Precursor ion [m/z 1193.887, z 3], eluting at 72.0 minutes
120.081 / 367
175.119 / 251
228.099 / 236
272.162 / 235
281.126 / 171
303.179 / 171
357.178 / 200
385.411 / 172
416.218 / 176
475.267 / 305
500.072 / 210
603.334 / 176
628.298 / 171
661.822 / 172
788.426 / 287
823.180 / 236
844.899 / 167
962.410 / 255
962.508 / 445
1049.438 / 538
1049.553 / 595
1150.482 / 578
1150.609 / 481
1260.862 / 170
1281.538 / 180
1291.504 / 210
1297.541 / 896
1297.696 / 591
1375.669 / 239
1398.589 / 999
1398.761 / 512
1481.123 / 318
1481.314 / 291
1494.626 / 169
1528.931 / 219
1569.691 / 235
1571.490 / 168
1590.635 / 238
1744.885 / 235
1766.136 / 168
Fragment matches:
mz,ion
175.119,y1 +R
303.179,y2 +Q
475.267,y4 +TA
962.410,b19-NH3++
120.081,imm F
Hits:
1. [Acetyl]-ADIGC[Carbamidomethyl]TPGSGKDYAGVFSDAGLTFTSSSGQQTAQR (60%)

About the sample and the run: Material from Homo sapiens was analysed. Proteins from tissues or cells fractionated by SDS-PAGE (gel bands) or tryptic peptides fractionated by basic pH reversed-phase chromatography; fractions analysed by LC-MS/MS on LTQ Orbitrap Velos or Elite with high-resolution MS and MS/MS. Conditions of this sample: clinical group: histologically normal; time: adult; material: colon; extract: SDS-PAGE gel protein fractionation; method: gel fractionation, LTQ Orbitrap Elite; fraction: 12. enzyme=trypsin. The spectra were recorded with HCD fragmentation.